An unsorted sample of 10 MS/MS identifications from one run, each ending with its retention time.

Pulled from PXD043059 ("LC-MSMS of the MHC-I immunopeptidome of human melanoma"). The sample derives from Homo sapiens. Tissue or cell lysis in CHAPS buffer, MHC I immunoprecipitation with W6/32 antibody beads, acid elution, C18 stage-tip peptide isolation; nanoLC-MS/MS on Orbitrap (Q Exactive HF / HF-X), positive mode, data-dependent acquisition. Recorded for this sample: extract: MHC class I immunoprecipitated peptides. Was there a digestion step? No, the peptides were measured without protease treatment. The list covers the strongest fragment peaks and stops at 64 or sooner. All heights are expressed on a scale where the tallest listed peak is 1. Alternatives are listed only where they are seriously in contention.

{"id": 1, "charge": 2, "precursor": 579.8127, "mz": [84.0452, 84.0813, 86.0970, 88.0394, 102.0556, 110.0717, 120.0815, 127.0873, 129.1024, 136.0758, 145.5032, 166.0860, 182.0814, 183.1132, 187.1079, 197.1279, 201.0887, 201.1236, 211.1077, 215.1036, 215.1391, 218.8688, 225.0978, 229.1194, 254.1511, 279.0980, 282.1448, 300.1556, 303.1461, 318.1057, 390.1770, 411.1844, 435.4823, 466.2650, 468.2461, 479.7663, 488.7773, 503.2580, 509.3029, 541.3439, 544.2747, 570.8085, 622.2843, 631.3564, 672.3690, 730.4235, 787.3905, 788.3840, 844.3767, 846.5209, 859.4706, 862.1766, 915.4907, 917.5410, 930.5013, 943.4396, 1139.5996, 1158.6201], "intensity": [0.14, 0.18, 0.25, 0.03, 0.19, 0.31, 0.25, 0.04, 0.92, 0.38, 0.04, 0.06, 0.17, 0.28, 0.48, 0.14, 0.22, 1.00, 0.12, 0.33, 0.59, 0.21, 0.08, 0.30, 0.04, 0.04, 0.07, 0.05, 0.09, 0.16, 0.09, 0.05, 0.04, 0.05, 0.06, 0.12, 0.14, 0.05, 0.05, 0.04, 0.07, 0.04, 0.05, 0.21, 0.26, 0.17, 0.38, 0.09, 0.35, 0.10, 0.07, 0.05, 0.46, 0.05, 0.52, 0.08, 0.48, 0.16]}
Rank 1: EVAEVKISHF
ID confidence: very high, 99%
Close rivals: none close
Assigned peaks: 84.0452 -> E-H2O immonium, 84.0813 -> K-NH3 immonium, 86.0970 -> L/I immonium, 102.0556 -> a1, 110.0717 -> H immonium, 120.0815 -> F immonium, 166.0860 -> y1, 201.1236 -> a2, 211.1077 -> b2-H2O, 229.1194 -> b2, 282.1448 -> b3-H2O, 300.1556 -> b3, 303.1461 -> y2, 390.1770 -> y3, 411.1844 -> b4-H2O, 503.2580 -> y4, 570.8085 -> parent-H2O^2+, 631.3564 -> y5, 730.4235 -> y6, 859.4706 -> y7, 930.5013 -> y8, 1158.6201 -> parent
Eluted at 56.9 min

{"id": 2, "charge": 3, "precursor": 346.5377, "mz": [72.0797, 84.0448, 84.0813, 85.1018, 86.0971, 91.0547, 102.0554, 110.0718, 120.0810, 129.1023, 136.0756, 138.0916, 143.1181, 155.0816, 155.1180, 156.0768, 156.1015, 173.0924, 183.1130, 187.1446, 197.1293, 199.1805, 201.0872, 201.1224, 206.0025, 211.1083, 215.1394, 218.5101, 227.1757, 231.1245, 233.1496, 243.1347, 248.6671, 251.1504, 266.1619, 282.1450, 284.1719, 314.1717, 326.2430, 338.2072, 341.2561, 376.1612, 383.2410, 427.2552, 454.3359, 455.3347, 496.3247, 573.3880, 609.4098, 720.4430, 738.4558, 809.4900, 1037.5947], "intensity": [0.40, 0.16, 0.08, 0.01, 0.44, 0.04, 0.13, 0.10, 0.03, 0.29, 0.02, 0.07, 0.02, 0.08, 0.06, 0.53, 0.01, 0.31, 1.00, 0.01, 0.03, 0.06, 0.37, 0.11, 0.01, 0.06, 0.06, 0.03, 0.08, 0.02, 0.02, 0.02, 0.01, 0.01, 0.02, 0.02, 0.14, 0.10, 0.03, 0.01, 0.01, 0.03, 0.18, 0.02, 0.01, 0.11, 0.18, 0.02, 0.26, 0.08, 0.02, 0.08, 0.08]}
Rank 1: EVAELLVKH
ID confidence: very high, 99%
Close rivals: none close
Assigned peaks: 72.0797 -> V immonium, 84.0448 -> E-H2O immonium, 84.0813 -> K-NH3 immonium, 86.0971 -> L/I immonium, 102.0554 -> a1, 110.0718 -> H immonium, 156.0768 -> y1, 173.0924 -> internal-AE-CO, 199.1805 -> internal-LL-CO, 201.0872 -> internal-AE, 201.1224 -> a2, 211.1083 -> b2-H2O, 215.1394 -> internal-EL-CO, 227.1757 -> internal-LL, 243.1347 -> internal-EL, 248.6671 -> y4^2+, 266.1619 -> y2-H2O, 282.1450 -> b3-H2O, 284.1719 -> y2, 314.1717 -> internal-AEL, 326.2430 -> internal-LLV, 341.2561 -> internal-LVK, 383.2410 -> y3, 427.2552 -> internal-AELL, 496.3247 -> y4, 609.4098 -> y5, 720.4430 -> y6-H2O, 738.4558 -> y6, 809.4900 -> y7, 1037.5947 -> parent
Eluted at 53.8 min

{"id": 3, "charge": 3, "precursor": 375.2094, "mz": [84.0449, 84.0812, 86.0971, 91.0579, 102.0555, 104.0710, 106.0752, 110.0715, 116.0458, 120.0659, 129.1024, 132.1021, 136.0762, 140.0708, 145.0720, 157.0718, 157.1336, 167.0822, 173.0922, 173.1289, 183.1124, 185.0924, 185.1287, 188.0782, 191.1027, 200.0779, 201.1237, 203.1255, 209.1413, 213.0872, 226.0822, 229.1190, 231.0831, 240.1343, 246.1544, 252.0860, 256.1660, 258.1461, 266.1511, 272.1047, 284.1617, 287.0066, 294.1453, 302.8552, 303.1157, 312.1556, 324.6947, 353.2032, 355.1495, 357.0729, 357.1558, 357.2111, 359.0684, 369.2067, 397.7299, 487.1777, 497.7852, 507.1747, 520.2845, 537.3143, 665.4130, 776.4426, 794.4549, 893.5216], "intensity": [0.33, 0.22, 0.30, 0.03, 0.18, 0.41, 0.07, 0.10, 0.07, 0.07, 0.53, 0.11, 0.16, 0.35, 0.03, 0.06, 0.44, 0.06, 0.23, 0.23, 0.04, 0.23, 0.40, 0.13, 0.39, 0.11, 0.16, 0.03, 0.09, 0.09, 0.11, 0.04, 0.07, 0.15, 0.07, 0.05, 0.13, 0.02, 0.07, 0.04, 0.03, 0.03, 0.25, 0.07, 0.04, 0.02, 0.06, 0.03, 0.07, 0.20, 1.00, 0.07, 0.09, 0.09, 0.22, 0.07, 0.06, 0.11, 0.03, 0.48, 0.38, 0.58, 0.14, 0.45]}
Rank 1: ETVEKYKRA
ID confidence: very high, 99%
Close rivals: none close
Assigned peaks: 84.0449 -> E-H2O immonium, 84.0812 -> K-NH3 immonium, 102.0555 -> a1, 136.0762 -> Y immonium, 213.0872 -> b2-H2O, 246.1544 -> y2, 312.1556 -> b3-H2O, 324.6947 -> y5-NH3^2+, 357.2111 -> internal-VEK, 369.2067 -> parent-H2O^3+, 397.7299 -> y6^2+, 497.7852 -> y8^2+, 520.2845 -> y4-NH3, 537.3143 -> y4, 665.4130 -> y5, 776.4426 -> y6-H2O, 794.4549 -> y6, 893.5216 -> y7
Eluted at 17.7 min

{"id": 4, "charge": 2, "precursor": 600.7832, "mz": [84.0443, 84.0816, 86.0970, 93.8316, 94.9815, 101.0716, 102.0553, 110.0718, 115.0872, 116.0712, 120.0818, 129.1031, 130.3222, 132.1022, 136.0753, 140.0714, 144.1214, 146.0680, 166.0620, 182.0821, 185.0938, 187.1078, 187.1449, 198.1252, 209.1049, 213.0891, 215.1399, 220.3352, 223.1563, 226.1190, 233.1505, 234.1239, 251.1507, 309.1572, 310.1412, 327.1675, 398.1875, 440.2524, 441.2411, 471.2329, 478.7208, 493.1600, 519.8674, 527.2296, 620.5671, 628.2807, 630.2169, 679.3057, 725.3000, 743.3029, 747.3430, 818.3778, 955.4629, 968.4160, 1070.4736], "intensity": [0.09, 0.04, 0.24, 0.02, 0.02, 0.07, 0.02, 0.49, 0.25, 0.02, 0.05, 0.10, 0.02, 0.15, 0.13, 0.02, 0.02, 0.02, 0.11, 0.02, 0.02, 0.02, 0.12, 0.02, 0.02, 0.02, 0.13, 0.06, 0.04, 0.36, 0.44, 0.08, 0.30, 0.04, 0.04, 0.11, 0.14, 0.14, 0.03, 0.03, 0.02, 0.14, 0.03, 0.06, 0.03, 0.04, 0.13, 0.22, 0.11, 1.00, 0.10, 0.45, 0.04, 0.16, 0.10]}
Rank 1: IHM(+15.99)ETDPQTI
ID confidence: very high, 99%
Close rivals: none close
Assigned peaks: 84.0443 -> E-H2O immonium, 86.0970 -> L/I immonium, 101.0716 -> Q immonium, 102.0553 -> E immonium, 110.0718 -> H immonium, 132.1022 -> y1, 185.0938 -> internal-DP-CO, 198.1252 -> internal-PQ-CO, 213.0891 -> internal-DP, 215.1399 -> y2-H2O, 223.1563 -> a2, 226.1190 -> internal-PQ, 233.1505 -> y2, 251.1507 -> b2, 309.1572 -> internal-PQT-H2O, 327.1675 -> internal-PQT, 398.1875 -> b3, 440.2524 -> y4-H2O, 493.1600 -> internal-M(+15.99)ETD, 527.2296 -> b4, 628.2807 -> b5, 679.3057 -> b6-CH4SO, 725.3000 -> b6-H2O, 743.3029 -> b6, 968.4160 -> b8
Eluted at 41.5 min

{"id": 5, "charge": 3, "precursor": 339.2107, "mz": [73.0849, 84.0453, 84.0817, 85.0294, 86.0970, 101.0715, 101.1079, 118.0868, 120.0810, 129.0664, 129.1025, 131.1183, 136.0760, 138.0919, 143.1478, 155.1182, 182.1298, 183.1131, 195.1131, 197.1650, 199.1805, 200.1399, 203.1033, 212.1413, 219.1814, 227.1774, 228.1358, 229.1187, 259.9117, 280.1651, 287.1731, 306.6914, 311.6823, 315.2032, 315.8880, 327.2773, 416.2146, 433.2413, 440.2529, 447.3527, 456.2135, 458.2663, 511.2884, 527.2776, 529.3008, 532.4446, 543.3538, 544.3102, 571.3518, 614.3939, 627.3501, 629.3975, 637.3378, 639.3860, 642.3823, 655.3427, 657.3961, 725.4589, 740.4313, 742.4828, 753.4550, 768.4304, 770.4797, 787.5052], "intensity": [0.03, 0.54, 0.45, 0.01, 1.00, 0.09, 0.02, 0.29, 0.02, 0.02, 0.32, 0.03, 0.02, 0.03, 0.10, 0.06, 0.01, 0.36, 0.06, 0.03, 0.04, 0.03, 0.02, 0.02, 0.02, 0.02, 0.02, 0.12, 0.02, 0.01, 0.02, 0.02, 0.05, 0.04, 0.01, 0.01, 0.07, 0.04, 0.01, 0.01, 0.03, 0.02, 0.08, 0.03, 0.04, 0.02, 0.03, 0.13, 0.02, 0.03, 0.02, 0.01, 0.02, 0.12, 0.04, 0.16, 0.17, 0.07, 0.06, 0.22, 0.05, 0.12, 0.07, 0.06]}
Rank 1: KASEKILQV
ID confidence: very high, 99%
Close rivals: none close
Assigned peaks: 84.0453 -> E-H2O immonium, 84.0817 -> K-NH3 immonium, 86.0970 -> L/I immonium, 101.0715 -> Q immonium, 101.1079 -> a1, 118.0868 -> y1, 182.1298 -> b2-H2O, 183.1131 -> b2-NH3, 199.1805 -> internal-IL-CO, 200.1399 -> b2, 227.1774 -> internal-IL, 228.1358 -> y2-H2O, 229.1187 -> y2-NH3, 287.1731 -> b3, 416.2146 -> b4, 544.3102 -> b5, 629.3975 -> a6, 639.3860 -> b6-H2O, 657.3961 -> b6, 742.4828 -> a7, 753.4550 -> b7-NH3, 770.4797 -> b7
Eluted at 46.1 min

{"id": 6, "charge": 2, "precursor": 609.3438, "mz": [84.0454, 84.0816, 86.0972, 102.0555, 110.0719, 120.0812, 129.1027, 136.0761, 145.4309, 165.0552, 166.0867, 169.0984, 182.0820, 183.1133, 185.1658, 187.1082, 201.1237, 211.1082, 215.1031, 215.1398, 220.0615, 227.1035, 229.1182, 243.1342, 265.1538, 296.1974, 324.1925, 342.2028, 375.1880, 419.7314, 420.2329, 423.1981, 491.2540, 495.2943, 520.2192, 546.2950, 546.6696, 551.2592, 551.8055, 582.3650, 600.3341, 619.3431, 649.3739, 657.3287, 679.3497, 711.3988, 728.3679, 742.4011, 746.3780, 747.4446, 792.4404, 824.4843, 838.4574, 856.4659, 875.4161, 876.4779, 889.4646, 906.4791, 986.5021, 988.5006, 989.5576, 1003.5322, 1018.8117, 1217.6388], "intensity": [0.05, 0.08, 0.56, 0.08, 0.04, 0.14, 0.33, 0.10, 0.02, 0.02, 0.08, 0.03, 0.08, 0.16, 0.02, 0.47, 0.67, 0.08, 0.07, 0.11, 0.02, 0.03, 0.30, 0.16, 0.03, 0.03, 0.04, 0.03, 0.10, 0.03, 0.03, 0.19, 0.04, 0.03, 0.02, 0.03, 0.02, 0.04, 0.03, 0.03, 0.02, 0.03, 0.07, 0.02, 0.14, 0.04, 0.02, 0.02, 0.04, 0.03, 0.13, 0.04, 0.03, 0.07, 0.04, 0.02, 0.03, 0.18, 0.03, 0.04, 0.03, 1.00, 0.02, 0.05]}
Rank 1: EVIEKKPEVF
ID confidence: very high, 99%
Close rivals: none close
Assigned peaks: 84.0454 -> E-H2O immonium, 84.0816 -> K-NH3 immonium, 86.0972 -> L/I immonium, 102.0555 -> a1, 120.0812 -> F immonium, 166.0867 -> y1, 201.1237 -> a2, 211.1082 -> b2-H2O, 229.1182 -> b2, 265.1538 -> y2, 324.1925 -> b3-H2O, 342.2028 -> b3, 491.2540 -> y4, 495.2943 -> y8^2+, 600.3341 -> parent-H2O^2+, 619.3431 -> y5, 747.4446 -> y6, 824.4843 -> b7, 876.4779 -> y7, 989.5576 -> y8
Eluted at 51.1 min

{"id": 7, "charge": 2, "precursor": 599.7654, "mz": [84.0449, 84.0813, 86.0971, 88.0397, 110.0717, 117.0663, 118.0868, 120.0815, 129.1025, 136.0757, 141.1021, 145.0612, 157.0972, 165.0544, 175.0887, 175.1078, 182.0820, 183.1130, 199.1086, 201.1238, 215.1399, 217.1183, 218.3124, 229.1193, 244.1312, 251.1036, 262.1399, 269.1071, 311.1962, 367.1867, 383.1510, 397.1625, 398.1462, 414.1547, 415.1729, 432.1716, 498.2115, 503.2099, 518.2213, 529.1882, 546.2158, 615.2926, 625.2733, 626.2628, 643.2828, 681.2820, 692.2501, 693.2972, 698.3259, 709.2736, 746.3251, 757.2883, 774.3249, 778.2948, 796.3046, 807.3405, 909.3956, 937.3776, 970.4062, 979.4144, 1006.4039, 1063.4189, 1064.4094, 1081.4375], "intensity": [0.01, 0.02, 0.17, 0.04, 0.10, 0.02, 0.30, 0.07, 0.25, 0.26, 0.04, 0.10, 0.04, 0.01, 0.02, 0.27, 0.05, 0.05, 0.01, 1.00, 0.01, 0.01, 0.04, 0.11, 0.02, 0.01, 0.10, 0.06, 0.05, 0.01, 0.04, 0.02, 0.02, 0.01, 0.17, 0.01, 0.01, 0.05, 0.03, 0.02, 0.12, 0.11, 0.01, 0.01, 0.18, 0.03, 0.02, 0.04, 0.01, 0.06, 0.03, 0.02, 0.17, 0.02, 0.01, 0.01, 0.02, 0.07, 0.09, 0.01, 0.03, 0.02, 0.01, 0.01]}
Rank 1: DIYNHMYSGV
ID confidence: very high, 99%
Close rivals: none close
Assigned peaks: 86.0971 -> L/I immonium, 88.0397 -> a1, 110.0717 -> H immonium, 117.0663 -> internal-SG-CO, 118.0868 -> y1, 136.0757 -> Y immonium, 145.0612 -> internal-SG, 157.0972 -> y2-H2O, 175.1078 -> y2, 201.1238 -> a2, 229.1193 -> b2, 244.1312 -> y3-H2O, 251.1036 -> internal-YS, 262.1399 -> y3, 269.1071 -> internal-HM, 383.1510 -> internal-NHM, 415.1729 -> internal-YNH, 432.1716 -> internal-HMY, 546.2158 -> internal-YNHM, 625.2733 -> b5-H2O, 626.2628 -> b5-NH3, 643.2828 -> b5, 693.2972 -> y6, 746.3251 -> a6, 757.2883 -> b6-NH3, 774.3249 -> b6, 807.3405 -> y7, 909.3956 -> a7, 937.3776 -> b7, 970.4062 -> y8, 1006.4039 -> b8-H2O, 1063.4189 -> b9-H2O, 1064.4094 -> b9-NH3, 1081.4375 -> b9
Eluted at 64.4 min

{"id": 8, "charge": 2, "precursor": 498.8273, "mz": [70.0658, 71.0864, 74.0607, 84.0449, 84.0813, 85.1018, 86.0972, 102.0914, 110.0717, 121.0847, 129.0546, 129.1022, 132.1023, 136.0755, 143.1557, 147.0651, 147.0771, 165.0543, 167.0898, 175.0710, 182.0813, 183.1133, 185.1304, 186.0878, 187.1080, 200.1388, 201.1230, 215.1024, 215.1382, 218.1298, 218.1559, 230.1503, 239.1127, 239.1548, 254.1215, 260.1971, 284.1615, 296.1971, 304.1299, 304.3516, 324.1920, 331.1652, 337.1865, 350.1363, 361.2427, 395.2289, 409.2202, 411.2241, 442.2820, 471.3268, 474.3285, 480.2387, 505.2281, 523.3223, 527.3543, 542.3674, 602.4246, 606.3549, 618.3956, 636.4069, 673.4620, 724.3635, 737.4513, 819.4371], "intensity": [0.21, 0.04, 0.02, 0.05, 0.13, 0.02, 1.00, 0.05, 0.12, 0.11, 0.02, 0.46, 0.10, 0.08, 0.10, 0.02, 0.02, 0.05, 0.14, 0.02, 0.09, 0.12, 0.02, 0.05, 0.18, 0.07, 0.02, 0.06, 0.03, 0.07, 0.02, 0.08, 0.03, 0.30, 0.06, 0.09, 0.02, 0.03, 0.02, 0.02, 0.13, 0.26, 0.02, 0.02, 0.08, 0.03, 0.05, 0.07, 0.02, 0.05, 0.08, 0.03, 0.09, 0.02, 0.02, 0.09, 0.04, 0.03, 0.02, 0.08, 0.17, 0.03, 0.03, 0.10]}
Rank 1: (-17.03)-QVIAKITKL
ID confidence: very high, 99%
Close rivals: none close
Assigned peaks: 74.0607 -> T immonium, 84.0449 -> a1, 84.0813 -> K-NH3 immonium, 86.0972 -> L/I immonium, 132.1023 -> y1, 183.1133 -> a2, 260.1971 -> y2, 296.1971 -> a3, 324.1920 -> b3, 361.2427 -> y3, 395.2289 -> b4, 471.3268 -> internal-KITK, 474.3285 -> y4, 523.3223 -> b5, 602.4246 -> y5, 618.3956 -> b6-H2O, 636.4069 -> b6, 673.4620 -> y6, 737.4513 -> b7
Eluted at 78.8 min

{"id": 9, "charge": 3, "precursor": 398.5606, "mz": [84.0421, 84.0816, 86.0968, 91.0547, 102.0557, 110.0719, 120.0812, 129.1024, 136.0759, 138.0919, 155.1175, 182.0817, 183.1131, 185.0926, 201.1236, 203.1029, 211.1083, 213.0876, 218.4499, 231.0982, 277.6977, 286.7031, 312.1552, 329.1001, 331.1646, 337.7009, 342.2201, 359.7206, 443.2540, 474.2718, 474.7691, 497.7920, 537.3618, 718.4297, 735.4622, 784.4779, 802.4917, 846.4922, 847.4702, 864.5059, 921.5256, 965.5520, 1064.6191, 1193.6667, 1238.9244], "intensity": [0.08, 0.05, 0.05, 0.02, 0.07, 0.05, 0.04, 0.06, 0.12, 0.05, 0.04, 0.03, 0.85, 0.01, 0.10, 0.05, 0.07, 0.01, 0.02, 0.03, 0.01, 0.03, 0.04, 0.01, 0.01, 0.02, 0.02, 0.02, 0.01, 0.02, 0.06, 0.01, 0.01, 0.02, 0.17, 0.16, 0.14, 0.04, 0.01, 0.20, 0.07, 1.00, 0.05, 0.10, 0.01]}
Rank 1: EVTELRRKY
ID confidence: very high, 99%
Close rivals: none close
Assigned peaks: 84.0816 -> K-NH3 immonium, 86.0968 -> L/I immonium, 102.0557 -> a1, 136.0759 -> Y immonium, 182.0817 -> y1, 201.1236 -> a2, 203.1029 -> internal-TE-CO, 211.1083 -> b2-H2O, 213.0876 -> internal-TE-H2O, 231.0982 -> internal-TE, 312.1552 -> b3-H2O, 359.7206 -> y5-NH3^2+, 474.2718 -> y7-H2O^2+, 474.7691 -> y7-NH3^2+, 497.7920 -> b8-H2O^2+, 718.4297 -> y5-NH3, 735.4622 -> y5, 846.4922 -> y6-H2O, 847.4702 -> y6-NH3, 864.5059 -> y6, 965.5520 -> y7, 1064.6191 -> y8, 1193.6667 -> parent
Eluted at 30.3 min

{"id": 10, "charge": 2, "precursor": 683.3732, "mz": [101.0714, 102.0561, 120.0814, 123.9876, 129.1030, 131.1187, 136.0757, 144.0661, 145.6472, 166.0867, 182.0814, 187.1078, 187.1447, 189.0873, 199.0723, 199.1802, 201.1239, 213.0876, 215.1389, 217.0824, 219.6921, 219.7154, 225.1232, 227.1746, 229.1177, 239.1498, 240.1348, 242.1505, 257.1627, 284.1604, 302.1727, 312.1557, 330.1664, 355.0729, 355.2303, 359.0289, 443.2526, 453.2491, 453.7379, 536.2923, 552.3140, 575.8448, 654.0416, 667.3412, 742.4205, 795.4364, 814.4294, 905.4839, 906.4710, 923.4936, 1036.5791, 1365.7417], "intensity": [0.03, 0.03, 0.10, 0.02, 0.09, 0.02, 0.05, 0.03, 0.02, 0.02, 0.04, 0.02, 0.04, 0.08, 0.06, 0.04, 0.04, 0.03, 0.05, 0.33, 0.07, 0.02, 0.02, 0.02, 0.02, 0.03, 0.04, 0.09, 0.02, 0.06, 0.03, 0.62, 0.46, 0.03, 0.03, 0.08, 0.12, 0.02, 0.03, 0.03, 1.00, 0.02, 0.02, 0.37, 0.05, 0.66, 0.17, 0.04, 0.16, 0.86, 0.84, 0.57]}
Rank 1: DTILQKDTRLY
ID confidence: very high, 99%
Close rivals: none close
Assigned peaks: 101.0714 -> Q immonium, 136.0757 -> Y immonium, 182.0814 -> y1, 187.1447 -> internal-TI-CO, 189.0873 -> a2, 199.0723 -> b2-H2O, 199.1802 -> internal-IL-CO, 215.1389 -> internal-TI, 217.0824 -> b2, 227.1746 -> internal-IL, 242.1505 -> internal-LQ, 257.1627 -> internal-QK, 302.1727 -> a3, 312.1557 -> b3-H2O, 330.1664 -> b3, 443.2526 -> b4, 453.2491 -> y7-H2O^2+, 453.7379 -> y7-NH3^2+, 536.2923 -> b9^2+, 552.3140 -> y4, 667.3412 -> y5, 795.4364 -> y6, 814.4294 -> b7, 905.4839 -> y7-H2O, 906.4710 -> y7-NH3, 923.4936 -> y7, 1036.5791 -> y8, 1365.7417 -> parent
Eluted at 62.2 min